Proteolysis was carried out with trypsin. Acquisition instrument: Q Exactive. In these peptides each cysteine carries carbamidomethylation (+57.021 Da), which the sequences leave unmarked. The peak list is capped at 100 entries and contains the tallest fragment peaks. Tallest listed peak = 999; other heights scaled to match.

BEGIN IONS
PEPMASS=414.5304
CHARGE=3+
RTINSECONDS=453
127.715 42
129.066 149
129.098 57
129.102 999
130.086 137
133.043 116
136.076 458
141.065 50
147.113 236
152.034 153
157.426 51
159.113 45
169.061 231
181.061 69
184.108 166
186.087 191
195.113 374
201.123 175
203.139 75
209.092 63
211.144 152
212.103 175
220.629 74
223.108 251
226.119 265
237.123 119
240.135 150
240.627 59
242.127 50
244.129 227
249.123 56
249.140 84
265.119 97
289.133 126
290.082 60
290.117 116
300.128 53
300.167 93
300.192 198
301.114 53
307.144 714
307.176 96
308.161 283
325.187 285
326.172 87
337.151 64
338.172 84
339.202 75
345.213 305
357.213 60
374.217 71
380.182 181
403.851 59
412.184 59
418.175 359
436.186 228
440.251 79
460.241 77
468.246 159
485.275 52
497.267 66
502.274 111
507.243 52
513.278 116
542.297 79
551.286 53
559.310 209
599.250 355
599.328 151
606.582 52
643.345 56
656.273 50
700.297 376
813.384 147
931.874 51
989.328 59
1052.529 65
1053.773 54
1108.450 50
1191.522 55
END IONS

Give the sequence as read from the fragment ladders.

Since the precursor at m/z 414.5304 has charge 3+, its neutral mass is 1240.569 Da.

The y-ion series, read from the C-terminus, with a start of 19.018 (water plus a proton):
y1 147.113: +128.095 = K
y2 307.144: +160.031 = C(+57.02)
y3 436.186: +129.042 = E
y4 599.250: +163.064 = Y
y5 700.297: +101.047 = T
y6 813.384: +113.087 = L/I
Taking the last y ion from MH+ leaves 428.19 = a stretch that the mass alone does not identify

b series from the N-terminal end, starting value H+ (1.007):
b2 186.087: +185.080 = a gap consistent with A + N, or G + Q
b3 301.114: +115.027 = D
b5 542.297: +241.183 = a gap consistent with K + L/I
b6 643.345: +101.048 = T

Across the two ladders, b 301.114 to the complement of y 813.384: 128.09 = K

Partial sequence: [185.080 Da]DKLTYECK. Each L may be isoleucine.

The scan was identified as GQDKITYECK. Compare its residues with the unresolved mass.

The gap of 185.080 is GQ, calculated 185.080.
Its calculated mass is 1240.576 Da, and the precursor gives 1240.569.

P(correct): 0.90
Annotation: y1-H2O at 129.102, y2 at 307.144, immonium Y at 136.076, y5 at 700.297, y3-H2O at 418.175, y4 at 599.250, y1 at 147.113, b2-NH3 at 169.061, y3 at 436.186, b2 at 186.087, y6 at 813.384, y1-NH3 at 130.086, y2-H2O at 289.133, immonium C(cam) at 133.043, y2-NH3 at 290.117, b5 at 542.297, internal DKI at 357.213, b4-NH3 at 412.184, b6 at 643.345, y4^2 at 300.128, b3 at 301.114, internal ITYE at 507.243, internal QDKI at 485.275